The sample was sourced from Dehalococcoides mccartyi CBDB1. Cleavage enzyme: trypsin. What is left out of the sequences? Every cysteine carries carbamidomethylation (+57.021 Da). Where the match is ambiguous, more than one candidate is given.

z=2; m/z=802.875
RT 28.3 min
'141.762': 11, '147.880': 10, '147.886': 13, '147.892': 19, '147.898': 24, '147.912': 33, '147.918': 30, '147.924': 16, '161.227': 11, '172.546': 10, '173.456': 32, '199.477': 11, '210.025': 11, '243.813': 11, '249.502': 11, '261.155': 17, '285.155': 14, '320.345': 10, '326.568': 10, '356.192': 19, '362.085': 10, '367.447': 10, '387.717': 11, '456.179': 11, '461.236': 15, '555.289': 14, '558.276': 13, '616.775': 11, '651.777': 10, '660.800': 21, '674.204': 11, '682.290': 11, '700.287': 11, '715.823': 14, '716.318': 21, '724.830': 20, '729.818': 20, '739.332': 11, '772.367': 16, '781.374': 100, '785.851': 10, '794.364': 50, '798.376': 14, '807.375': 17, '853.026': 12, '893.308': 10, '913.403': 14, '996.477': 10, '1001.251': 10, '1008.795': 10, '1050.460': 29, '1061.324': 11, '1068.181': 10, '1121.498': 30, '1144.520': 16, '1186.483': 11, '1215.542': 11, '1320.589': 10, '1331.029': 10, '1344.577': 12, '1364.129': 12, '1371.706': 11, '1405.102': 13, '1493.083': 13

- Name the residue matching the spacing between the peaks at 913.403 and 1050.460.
  The step is 137.057; histidine (H) has residue mass 137.059 and matches it.

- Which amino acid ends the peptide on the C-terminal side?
  Lysine [K].

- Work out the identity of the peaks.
  261.16 [y2] | 285.16 [b2] | 356.19 [b3] | 461.24 [y4] | 555.29 [b5] | 616.78 [y11-NH3^2+] | 660.80 [y12^2+] | 715.82 [y13-H2O^2+] | 716.32 [y13-NH3^2+] | 724.83 [y13^2+] | 729.82 [b13^2+] | 794.36 [prec-NH3^2+] | 798.38 [y7] | 807.38 [b7] | 913.40 [y8] | 1050.46 [y9] | 1121.50 [y10] | 1144.52 [b10] | 1215.54 [b11] | 1320.59 [y12] | 1344.58 [b12]

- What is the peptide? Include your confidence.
  [+43.0058]-IQAQAHDAEHAENK
Estimated probability: 0.90

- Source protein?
  Ni/Fe hydrogenase, iron-sulfur cluster-binding subunit (cbdbA131, A0A916KLK3), residues 250 to 263.